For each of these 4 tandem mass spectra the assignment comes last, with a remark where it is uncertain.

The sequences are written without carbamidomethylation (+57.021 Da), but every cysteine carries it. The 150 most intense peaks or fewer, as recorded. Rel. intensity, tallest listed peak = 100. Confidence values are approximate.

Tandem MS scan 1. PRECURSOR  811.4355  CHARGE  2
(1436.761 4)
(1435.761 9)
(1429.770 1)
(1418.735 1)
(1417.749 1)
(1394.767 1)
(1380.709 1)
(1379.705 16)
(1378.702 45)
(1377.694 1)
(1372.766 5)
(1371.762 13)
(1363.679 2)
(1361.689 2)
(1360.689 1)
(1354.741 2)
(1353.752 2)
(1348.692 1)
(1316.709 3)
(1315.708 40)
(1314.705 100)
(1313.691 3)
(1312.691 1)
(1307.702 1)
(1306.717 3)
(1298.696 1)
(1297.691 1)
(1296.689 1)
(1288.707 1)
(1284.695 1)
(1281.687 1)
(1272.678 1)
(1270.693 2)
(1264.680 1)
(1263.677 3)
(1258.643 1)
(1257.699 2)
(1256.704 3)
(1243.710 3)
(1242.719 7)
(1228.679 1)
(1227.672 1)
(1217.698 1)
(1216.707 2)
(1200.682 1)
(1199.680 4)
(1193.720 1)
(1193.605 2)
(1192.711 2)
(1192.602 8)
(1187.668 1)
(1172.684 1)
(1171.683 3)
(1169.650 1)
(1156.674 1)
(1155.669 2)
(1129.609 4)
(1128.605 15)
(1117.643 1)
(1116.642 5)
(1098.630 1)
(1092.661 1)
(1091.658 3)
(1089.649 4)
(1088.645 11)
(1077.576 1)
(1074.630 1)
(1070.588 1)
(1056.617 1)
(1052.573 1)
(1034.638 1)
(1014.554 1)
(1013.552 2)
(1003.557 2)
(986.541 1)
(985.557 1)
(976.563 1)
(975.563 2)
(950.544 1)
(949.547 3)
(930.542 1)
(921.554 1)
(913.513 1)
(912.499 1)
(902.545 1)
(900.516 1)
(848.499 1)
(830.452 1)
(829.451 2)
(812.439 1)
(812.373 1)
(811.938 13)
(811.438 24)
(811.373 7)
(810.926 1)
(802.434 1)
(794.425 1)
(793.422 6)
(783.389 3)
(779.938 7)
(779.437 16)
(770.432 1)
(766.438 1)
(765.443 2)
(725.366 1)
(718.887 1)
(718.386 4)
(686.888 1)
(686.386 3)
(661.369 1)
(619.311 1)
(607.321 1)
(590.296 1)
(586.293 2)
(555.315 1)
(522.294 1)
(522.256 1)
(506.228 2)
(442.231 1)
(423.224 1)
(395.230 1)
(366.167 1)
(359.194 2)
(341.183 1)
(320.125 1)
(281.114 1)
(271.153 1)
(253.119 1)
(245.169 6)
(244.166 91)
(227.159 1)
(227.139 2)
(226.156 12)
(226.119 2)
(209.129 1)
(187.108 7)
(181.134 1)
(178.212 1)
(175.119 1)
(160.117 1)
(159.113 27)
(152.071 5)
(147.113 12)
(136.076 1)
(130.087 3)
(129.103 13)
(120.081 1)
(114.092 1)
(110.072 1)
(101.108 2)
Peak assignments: no assignments
Potential peptides: no confident match

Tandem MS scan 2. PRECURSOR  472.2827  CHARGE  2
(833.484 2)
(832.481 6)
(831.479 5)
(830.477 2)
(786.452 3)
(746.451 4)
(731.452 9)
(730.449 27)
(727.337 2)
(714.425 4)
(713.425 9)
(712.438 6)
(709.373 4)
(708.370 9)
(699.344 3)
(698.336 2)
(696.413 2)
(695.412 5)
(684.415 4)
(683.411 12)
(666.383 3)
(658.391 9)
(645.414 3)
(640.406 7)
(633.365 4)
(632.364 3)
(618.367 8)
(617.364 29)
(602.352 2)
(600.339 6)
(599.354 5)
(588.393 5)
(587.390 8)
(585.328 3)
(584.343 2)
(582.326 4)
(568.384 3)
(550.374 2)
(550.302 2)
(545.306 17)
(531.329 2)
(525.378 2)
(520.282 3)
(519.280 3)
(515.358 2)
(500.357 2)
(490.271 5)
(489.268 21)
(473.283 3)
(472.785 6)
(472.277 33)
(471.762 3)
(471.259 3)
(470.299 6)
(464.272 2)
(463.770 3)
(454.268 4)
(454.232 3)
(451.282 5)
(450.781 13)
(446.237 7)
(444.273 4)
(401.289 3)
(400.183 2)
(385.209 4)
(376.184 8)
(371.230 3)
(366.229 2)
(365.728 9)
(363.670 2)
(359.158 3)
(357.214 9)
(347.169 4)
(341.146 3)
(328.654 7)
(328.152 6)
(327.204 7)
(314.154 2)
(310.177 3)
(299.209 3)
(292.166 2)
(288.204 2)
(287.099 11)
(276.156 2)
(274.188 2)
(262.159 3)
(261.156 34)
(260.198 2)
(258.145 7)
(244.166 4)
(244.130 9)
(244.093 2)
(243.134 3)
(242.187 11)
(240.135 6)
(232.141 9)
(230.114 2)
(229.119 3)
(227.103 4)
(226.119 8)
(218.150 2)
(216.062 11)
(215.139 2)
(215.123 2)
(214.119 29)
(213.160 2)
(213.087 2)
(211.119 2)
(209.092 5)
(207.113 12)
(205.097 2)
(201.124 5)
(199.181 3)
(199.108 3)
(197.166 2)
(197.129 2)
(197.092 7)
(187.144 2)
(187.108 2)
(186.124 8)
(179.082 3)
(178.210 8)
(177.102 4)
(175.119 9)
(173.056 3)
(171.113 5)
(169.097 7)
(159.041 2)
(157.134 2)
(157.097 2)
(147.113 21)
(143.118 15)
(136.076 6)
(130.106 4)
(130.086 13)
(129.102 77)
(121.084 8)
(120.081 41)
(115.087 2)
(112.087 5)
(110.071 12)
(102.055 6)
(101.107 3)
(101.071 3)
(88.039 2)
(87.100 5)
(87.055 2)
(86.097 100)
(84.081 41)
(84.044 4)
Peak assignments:
- K-NH3 immonium, 84.081
- L/I immonium, 86.097
- N immonium, 87.055
- L/I immonium iso1, 87.100
- K immonium, 101.107
- y1-H2O, 129.102
- y1-NH3, 130.086
- y1-H2O iso1, 130.106
- y1, 147.113
- b2, 213.160
- y2-NH3, 244.130
- y2, 261.156
- y2 iso1, 262.159
- a3, 299.209
- b3-NH3, 310.177
- b3, 327.204
- int. KIN[Deamidated], 357.214
- y3-NH3, 359.158
- y3, 376.184
- parent-NH3²⁺, 463.770
- parent-NH3²⁺ iso1, 464.272
- y4-H2O, 471.259
- parent²⁺, 472.277
- parent²⁺ iso1, 472.785
- parent²⁺ iso2, 473.283
- y4, 489.268
- y4 iso1, 490.271
- b5-H2O, 550.374
- b5, 568.384
- y5-NH3, 600.339
- y5, 617.364
- y5 iso1, 618.367
- b6-NH3, 666.383
- b6, 683.411
- b6 iso1, 684.415
- y7, 830.477
Potential peptides:
#1 LVNKIN[Deamidated]NK [99%]
Molecular formula: C41H74N12O13; Calculated monoisotopic mass: 942.5498 Da; Precursor error: +1.1 ppm; Intensity explained: 45%; Bonds covered: 7 of 7

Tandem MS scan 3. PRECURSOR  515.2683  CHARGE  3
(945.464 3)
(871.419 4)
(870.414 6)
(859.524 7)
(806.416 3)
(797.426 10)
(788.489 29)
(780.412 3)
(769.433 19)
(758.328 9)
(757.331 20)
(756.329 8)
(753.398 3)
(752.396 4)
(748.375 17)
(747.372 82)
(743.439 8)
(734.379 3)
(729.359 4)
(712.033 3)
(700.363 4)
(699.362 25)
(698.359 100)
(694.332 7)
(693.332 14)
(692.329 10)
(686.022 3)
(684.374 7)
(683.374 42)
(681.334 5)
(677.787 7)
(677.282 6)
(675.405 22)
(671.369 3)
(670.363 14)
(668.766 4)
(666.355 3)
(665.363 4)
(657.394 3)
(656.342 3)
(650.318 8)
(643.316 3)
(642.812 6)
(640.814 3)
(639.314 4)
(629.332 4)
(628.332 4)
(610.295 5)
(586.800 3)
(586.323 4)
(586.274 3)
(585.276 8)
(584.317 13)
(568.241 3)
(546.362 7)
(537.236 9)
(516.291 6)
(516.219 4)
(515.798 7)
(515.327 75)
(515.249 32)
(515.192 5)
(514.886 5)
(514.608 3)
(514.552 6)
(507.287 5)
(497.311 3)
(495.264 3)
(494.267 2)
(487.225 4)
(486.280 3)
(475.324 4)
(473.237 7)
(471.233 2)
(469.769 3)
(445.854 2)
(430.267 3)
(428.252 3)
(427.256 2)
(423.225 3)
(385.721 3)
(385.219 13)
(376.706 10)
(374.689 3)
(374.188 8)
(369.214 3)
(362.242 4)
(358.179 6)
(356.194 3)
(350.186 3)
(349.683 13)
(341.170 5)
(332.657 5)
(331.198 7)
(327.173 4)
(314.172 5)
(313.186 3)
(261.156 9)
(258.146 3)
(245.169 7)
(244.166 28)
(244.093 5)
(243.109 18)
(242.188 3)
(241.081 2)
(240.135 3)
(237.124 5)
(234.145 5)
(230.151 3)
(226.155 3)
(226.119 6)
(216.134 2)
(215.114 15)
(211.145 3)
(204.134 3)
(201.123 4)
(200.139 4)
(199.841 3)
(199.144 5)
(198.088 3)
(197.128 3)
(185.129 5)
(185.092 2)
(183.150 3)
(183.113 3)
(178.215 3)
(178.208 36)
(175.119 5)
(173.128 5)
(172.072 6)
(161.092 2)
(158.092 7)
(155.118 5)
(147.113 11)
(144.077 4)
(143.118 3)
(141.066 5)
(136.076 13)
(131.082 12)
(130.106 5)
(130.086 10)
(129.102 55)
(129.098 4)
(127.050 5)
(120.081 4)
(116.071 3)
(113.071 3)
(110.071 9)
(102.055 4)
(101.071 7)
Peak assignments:
- E immonium, 102.055
- y1-H2O, 129.102
- y1-NH3, 130.086
- y1-H2O iso1, 130.106
- y2²⁺, 131.082
- y1, 147.113
- b2, 185.129
- y2, 261.156
- b6-NH3²⁺, 341.170
- b6²⁺, 349.683
- b6²⁺ iso1, 350.186
- int. PLM[Oxidation], 358.179
- y6²⁺, 374.188
- y6²⁺ iso1, 374.689
- int. AREN, 471.233
- y4-CH4SO, 473.237
- int. PLM[Oxidation]E, 487.225
- y4, 537.236
- b5, 584.317
- y5-CH4SO, 586.323
- y5, 650.318
- a6, 670.363
- a6 iso1, 671.369
- b6-NH3, 681.334
- y6-CH4SO, 683.374
- y6-CH4SO iso1, 684.374
- b6, 698.359
- b6 iso1, 699.362
- b6 iso2, 700.363
- y6-H2O, 729.359
- y6, 747.372
- y6 iso1, 748.375
- a7, 769.433
- b7, 797.426
Potential peptides:
#1 IARENNVPLM[Oxidation]ENK [99%]
Molecular formula: C64H110N20O22S; Calculated monoisotopic mass: 1542.7824 Da; Precursor error: +0.4 ppm; Intensity explained: 41%; Bonds covered: 8 of 12

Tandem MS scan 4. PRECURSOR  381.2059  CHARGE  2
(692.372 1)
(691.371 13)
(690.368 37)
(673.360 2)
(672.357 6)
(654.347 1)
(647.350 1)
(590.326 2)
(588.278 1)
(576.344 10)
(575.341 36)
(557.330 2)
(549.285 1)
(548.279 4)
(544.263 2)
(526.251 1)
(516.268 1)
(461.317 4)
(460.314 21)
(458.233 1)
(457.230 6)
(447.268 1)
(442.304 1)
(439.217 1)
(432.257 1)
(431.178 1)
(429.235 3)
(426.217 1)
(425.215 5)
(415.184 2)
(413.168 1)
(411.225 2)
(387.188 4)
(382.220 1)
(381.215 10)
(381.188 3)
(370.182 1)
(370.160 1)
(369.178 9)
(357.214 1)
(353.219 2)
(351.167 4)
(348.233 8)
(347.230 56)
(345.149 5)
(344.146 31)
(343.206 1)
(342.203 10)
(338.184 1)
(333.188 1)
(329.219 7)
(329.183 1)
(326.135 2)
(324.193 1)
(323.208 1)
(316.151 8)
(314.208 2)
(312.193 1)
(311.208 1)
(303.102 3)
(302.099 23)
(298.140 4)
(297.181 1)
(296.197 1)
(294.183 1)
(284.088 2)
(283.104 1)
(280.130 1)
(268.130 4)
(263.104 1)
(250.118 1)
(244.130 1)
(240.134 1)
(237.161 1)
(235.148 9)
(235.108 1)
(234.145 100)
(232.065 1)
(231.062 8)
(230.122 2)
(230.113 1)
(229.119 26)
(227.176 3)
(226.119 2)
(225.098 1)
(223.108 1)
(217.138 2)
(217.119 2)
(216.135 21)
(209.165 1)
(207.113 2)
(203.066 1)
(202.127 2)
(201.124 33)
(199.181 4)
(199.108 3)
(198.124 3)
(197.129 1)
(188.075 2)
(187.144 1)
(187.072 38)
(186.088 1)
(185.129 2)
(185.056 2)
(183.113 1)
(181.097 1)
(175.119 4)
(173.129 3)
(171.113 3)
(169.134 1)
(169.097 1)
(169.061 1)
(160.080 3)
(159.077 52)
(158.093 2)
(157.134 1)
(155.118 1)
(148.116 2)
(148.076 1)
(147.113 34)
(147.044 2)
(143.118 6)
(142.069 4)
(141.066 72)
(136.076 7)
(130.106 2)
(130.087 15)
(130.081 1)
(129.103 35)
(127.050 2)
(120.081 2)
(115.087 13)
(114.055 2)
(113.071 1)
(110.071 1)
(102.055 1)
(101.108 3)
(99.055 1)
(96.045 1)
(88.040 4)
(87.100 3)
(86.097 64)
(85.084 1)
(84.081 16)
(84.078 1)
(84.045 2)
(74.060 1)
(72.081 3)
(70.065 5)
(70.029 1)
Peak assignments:
- K-NH3 immonium, 84.081
- K-NH3 immonium iso1, 85.084
- L/I immonium, 86.097
- L/I immonium iso1, 87.100
- K immonium, 101.108
- y1-H2O, 129.103
- y1-NH3, 130.087
- y1-H2O iso1, 130.106
- y1, 147.113
- y1 iso1, 148.116
- a2, 159.077
- a2 iso1, 160.080
- b2-H2O, 169.061
- int. LS-CO, 173.129
- int. LS-H2O, 183.113
- b2, 187.072
- b2 iso1, 188.075
- int. LL-CO, 199.181
- int. LS, 201.124
- int. LS iso1, 202.127
- int. N[Deamidated]N[Deamidated]-CO, 203.066
- y2-H2O, 216.135
- y2-NH3, 217.119
- y2-H2O iso1, 217.138
- int. LL, 227.176
- int. N[Deamidated]L, 229.119
- int. N[Deamidated]L iso1, 230.122
- int. N[Deamidated]N[Deamidated], 231.062
- int. N[Deamidated]N[Deamidated] iso1, 232.065
- y2, 234.145
- y2 iso1, 235.148
- b3-H2O, 284.088
- int. LLS-H2O, 296.197
- b3, 302.099
- b3 iso1, 303.102
- int. LLS, 314.208
- y3-H2O, 329.219
- int. N[Deamidated]LL, 342.203
- int. N[Deamidated]LL iso1, 343.206
- int. N[Deamidated]N[Deamidated]L, 344.146
- int. N[Deamidated]N[Deamidated]L iso1, 345.149
- y3, 347.230
- y3 iso1, 348.233
- a4, 387.188
- b4, 415.184
- int. N[Deamidated]LLS, 429.235
- y4-H2O, 442.304
- int. N[Deamidated]N[Deamidated]LL, 457.230
- int. N[Deamidated]N[Deamidated]LL iso1, 458.233
- y4, 460.314
- y4 iso1, 461.317
- y5-H2O, 557.330
- y5, 575.341
- y5 iso1, 576.344
- y6-H2O, 672.357
- y6-H2O iso1, 673.360
- y6, 690.368
- y6 iso1, 691.371
- y6 iso2, 692.372
Potential peptides:
#1 AN[Deamidated]N[Deamidated]LLSK [99%]
Molecular formula: C32H56N8O13; Calculated monoisotopic mass: 760.3967 Da; Precursor error: +0.7 ppm; Intensity explained: 75%; Bonds covered: 6 of 6

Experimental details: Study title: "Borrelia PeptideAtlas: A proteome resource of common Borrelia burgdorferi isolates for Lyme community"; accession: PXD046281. This sample is of Borreliella burgdorferi origin.